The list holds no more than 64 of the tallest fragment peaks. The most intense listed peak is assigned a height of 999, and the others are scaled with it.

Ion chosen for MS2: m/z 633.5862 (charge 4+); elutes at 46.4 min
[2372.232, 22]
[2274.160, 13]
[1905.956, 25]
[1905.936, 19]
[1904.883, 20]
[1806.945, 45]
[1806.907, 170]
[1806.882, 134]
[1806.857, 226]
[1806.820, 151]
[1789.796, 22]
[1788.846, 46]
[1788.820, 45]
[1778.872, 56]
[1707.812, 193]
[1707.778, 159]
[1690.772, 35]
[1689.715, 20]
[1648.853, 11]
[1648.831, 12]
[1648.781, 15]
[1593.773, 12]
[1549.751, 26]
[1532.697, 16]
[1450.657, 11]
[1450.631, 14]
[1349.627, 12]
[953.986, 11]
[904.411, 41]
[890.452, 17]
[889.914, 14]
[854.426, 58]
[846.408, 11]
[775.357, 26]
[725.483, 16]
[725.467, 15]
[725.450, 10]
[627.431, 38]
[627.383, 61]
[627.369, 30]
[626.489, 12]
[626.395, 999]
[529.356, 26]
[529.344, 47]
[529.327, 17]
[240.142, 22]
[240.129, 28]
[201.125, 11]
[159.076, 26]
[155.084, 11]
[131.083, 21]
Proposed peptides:
- GTVTFVTHENKESYNVVPGVVVR (90%)
Molecular formula: C113H179N31O35 | Calculated mass: 2530.3180 Da | Share of listed intensity explained: 56% | Neutral mass: 2530.316 Da | Order not fixed by the main ion series: G1-T2, T4-Y14, G19-R23
Matched peaks: 131.083 = a2, 159.076 = b2, 201.125 = internal-TV, 529.344 = y5, 626.395 = y6, 725.467 = y7, 1593.773 = b14, 1690.772 = b15-17, 1707.812 = b15, 1778.872 = a16, 1788.846 = b16-18, 1806.857 = b16, 1905.936 = b17, 2274.160 = y20

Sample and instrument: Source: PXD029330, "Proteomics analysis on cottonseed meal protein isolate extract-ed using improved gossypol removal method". Taxonomy: Gossypium hirsutum. Experimental condition: material: cottonseed meal protein isolate; treatment: gossypol removal (phosphoric acid in ethanol). The peptides come from proteins digested with trypsin. Measurements were performed with TripleTOF 6600 as the instrument.